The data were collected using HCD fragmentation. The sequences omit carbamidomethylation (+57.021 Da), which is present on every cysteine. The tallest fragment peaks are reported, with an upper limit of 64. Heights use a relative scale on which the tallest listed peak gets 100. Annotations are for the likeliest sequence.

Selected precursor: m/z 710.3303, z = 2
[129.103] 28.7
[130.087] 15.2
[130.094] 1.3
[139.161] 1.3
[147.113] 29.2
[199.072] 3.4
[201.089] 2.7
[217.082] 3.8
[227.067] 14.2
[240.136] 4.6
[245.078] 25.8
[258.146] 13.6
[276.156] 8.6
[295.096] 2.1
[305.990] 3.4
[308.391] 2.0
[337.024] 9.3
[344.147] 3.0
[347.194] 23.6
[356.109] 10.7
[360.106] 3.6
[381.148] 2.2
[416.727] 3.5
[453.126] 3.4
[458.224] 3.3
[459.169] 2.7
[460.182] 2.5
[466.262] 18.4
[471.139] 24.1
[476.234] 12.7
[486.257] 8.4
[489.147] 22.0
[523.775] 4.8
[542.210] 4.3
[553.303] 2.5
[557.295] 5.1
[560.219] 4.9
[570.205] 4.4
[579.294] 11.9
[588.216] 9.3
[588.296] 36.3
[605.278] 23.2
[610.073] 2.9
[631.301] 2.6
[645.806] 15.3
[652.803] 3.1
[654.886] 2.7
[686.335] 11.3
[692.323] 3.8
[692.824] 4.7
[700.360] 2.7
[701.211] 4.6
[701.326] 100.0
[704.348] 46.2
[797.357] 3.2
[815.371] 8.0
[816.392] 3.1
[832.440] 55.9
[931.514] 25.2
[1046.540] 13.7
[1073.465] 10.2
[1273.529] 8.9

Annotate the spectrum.
147.113 [y1], 276.156 [y2], 347.194 [y3], 476.234 [y4], 605.278 [y5], 704.348 [y6], 832.440 [y7], 416.727 [y7^2], 931.514 [y8], 466.262 [y8^2], 1046.540 [y9], 523.775 [y9^2], 588.296 [y10^2], 645.806 [y11^2], 245.078 [b2], 489.147 [b4], 588.216 [b5], 815.371 [b7], 1073.465 [b9], 1273.529 [b11], 129.103 [y1-H2O], 130.087 [y1-NH3], 258.146 [y2-H2O], 458.224 [y4-H2O], 686.335 [y6-H2O], 579.294 [y10-H2O^2], 227.067 [b2-H2O], 356.109 [b3-H2O], 471.139 [b4-H2O], 570.205 [b5-H2O], 217.082 [a2], 560.219 [a5], 701.326 [prec-H2O^2], 201.089 [internal-EA], 344.147 [internal-EDV], 360.106 [internal-DED], 486.257 [internal-KVEE]

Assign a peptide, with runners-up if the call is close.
{"EDEDVKVEEAEK": "confident"}

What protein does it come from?
NBPF family member NBPF3 (NBPF3, Q9H094), residues 226 to 237.